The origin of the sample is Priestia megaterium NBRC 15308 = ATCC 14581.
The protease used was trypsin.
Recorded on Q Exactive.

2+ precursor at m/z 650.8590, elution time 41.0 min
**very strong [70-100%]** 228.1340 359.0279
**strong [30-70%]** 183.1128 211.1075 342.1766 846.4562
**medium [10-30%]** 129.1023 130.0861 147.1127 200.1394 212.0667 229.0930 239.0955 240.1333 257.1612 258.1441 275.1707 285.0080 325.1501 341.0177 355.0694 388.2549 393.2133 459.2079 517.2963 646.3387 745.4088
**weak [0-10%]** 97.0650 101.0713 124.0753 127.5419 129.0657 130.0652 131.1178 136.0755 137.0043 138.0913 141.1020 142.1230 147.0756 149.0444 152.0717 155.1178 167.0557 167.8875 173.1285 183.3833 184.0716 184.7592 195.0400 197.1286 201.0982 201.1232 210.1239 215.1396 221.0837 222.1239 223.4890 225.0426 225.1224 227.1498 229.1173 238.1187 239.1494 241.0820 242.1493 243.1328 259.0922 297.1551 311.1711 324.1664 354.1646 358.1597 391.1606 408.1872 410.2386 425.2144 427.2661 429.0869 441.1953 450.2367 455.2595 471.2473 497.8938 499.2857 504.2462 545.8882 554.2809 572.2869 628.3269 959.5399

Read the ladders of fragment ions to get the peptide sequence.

Neutral mass 1299.703 Da (precursor m/z 650.8590, 2+).

The y series goes from the C-terminus, and its starting value is water plus a proton (19.018):
y1 147.1127: +128.0949 = K
y2 275.1707: +128.0580 = Q
y3 388.2549: +113.0842 = L/I
y4 517.2963: +129.0414 = E
y5 646.3387: +129.0424 = E
y6 745.4088: +99.0701 = V
y7 846.4562: +101.0474 = T
y8 959.5399: +113.0837 = L/I
Last y ion to whole peptide (MH+): 341.17 = a gap that this step does not resolve

b series, reading in from the N-terminus, initial value a proton (1.007):
b2 228.1340: +227.1267 = a mass that would fit A + R, or L/I + N, or Q + V
b3 342.1766: +114.0426 = N
b4 455.2595: +113.0829 = L/I

Putting the steps together: {227.1267}NLTVEELQK. This is not a full sequence. Each L may be isoleucine.

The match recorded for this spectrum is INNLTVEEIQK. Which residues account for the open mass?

227.1267 Da is IN, whose residues add up to 227.127.
The whole peptide comes to 1299.703 Da, against 1299.703 measured.

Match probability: 99%
Explained peaks:
  101.0713 immonium Q
  129.1023 y1-H2O
  130.0861 y1-NH3
  147.1127 y1
  173.1285 internal-TV-CO
  183.1128 internal-TV-H2O
  197.1286 internal-LT-H2O
  200.1394 a2
  201.0982 internal-NN-CO
  201.1232 internal-TV
  210.1239 b2-H2O
  211.1075 b2-NH3
  215.1396 internal-LT
  225.1224 internal-EI-H2O
  228.1340 b2
  229.0930 internal-NN
  229.1173 internal-VE
  241.0820 internal-EE-H2O
  242.1493 internal-IQ
  243.1328 internal-EI
  257.1612 y2-H2O
  258.1441 y2-NH3
  259.0922 internal-EE
  275.1707 y2
  324.1664 b3-H2O
  325.1501 b3-NH3
  342.1766 b3
  358.1597 internal-VEE
  388.2549 y3
  427.2661 a4
  455.2595 b4
  459.2079 internal-TVEE
  471.2473 internal-VEEI
  499.2857 y4-H2O
  517.2963 y4
  628.3269 y5-H2O
  646.3387 y5
  745.4088 y6
  846.4562 y7
  959.5399 y8